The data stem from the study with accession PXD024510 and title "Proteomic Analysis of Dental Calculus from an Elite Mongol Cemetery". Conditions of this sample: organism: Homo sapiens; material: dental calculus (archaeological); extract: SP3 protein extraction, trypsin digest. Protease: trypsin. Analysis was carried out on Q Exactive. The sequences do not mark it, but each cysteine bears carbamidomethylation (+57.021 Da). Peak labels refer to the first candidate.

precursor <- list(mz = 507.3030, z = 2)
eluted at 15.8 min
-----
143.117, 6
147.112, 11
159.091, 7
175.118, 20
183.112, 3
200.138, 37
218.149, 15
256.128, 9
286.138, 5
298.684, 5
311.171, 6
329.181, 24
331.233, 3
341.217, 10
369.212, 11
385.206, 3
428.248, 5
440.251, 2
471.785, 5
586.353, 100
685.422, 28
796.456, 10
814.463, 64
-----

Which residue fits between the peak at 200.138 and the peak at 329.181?
Gap: 129.043 | Match: glutamate (E) | Residue mass: 129.043

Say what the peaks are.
[(147.112, "y_1+ +K"), (218.149, "y_2+ +A"), (331.233, "y_3+ +I"), (586.353, "y_6+ +PSA"), (685.422, "y_7+ +V"), (814.463, "y_8+ +E"), (471.785, "y_9++ +K"), (200.138, "b_2+ +AK"), (329.181, "b_3+ +E"), (428.248, "b_4+ +V"), (796.456, "b_8+"), (183.112, "b_2-NH3+"), (311.171, "b_3-H2O+"), (256.128, "internal-PSA"), (369.212, "internal-PSAI"), (440.251, "internal-PSAIA")]

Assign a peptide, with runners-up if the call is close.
{"AKEVPSAIAK": 0.99}

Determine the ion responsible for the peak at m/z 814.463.
The m/z 814.463 peak is y_8+, meaning the last 8 residues (EVPSAIAK), charge 1+.